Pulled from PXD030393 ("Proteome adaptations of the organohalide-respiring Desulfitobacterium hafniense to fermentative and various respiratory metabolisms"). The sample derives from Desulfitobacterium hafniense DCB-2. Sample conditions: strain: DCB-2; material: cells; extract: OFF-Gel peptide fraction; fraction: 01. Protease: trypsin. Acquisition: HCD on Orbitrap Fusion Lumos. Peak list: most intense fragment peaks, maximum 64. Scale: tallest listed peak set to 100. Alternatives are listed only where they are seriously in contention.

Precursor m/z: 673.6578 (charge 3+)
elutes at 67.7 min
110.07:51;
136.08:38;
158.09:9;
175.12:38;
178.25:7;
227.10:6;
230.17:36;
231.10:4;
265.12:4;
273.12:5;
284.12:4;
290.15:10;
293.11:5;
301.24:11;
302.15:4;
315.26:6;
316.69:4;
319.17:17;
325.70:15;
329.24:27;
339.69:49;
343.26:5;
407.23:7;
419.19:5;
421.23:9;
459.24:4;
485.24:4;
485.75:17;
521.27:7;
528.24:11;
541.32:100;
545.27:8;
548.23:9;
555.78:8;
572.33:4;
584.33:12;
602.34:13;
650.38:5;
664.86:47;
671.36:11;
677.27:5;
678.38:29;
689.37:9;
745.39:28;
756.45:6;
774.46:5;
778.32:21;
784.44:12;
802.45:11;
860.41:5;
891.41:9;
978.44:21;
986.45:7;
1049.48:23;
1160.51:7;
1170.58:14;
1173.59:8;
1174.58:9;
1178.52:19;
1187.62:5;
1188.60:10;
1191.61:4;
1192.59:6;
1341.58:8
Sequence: [TMT6plex]-VPDHYEASITEEEDR - firm
Precursor mass error: +4.2 ppm
Explained intensity: 64%
Cleavages seen: 13 of 14
Observed mass: 2017.952 Da
Residues whose order the peaks leave open: P2-D3
Peaks accounted for: 175.12: y1 | 290.15: y2 | 419.19: y3 | 548.23: y4 | 677.27: y5 | 778.32: y6 | 891.41: y7 | 978.44: y8 | 1049.48: y9 | 1178.52: y10 | 1341.58: y11 | 329.24: b1 | 541.32: b3 | 678.38: b4 | 339.69: b4^2 | 421.23: b5^2 | 485.75: b6^2 | 521.27: b7^2 | 158.09: y1-17 | 273.12: y2-17 | 1160.51: y10-18 | 555.78: b8-18^2 | 301.24: a1 | 650.38: a4 | 231.10: internal TE | 265.12: internal YE-28 | 293.11: internal YE | 110.07: imm(H) | 136.08: imm(Y) | 230.17: whole tag